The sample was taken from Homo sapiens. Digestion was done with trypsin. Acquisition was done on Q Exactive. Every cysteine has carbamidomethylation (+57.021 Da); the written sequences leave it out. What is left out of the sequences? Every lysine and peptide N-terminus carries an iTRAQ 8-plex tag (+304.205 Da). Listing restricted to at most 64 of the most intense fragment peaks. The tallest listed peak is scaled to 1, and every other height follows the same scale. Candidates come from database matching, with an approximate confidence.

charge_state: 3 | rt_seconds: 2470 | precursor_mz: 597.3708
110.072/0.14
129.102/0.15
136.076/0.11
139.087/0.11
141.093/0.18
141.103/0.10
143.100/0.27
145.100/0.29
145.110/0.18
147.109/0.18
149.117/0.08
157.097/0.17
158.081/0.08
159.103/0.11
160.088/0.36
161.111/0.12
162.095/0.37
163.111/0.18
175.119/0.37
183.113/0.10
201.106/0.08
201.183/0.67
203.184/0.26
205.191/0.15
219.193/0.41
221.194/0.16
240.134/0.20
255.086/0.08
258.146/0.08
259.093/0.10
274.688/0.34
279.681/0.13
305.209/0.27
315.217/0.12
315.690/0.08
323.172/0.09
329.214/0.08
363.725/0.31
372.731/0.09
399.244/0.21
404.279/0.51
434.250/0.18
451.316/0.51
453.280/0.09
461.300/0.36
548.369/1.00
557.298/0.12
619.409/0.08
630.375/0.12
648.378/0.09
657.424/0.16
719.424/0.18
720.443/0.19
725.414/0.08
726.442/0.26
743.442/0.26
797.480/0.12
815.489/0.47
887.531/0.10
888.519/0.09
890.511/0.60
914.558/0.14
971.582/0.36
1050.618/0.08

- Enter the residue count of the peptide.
  13 residues.

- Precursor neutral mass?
  Taking the proton mass 1.00728 off the m/z and then multiplying by 3 gives 1789.091 Da.

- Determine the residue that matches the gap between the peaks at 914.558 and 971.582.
  A gap of 57.024 fits glycine (G), residue mass 57.021.

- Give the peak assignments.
  y2+ 548.369
y1+ 451.316
b1+ 404.279
b6+ 815.489
b2+ 461.300
b8+ 971.582
y2++ 274.688
whole tag 305.209
b5-H2O+ 726.442
int(VSA-H2O) 240.134
b4+ 657.424
b7+ 914.558
b6-H2O+ 797.480
y3+ 619.409
int(VSA) 258.146

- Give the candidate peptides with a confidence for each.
  VGPVSAVGVTAPK
Confidence: confident
Other candidates: nothing close

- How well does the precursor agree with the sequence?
  By calculation the m/z is 597.3714, which means an error of -1.0 ppm.

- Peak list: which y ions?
  y1, y2 and y3.

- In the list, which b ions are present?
  b1, b2, b4, b6, b7 and b8.